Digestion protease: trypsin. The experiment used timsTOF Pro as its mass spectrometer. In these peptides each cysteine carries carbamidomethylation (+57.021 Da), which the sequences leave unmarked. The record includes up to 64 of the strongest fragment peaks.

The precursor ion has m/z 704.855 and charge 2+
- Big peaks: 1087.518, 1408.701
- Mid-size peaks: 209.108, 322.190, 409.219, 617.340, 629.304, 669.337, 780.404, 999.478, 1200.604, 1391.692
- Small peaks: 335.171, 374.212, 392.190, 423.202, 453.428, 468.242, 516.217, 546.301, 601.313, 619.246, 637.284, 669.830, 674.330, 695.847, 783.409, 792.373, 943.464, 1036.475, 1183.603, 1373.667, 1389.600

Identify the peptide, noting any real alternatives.
AHISGYYAATAQR
Confidence: 99%

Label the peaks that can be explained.
322.190 is b3; 374.212 is y3; 409.219 is b4; 423.202 is b8-H2O 2+; 546.301 is y5; 601.313 is a6; 617.340 is y6; 629.304 is b6; 669.337 is y12 2+; 695.847 is prec-H2O 2+; 780.404 is y7; 792.373 is b7; 943.464 is y8; 1087.518 is y10; 1200.604 is y11; 1408.701 is prec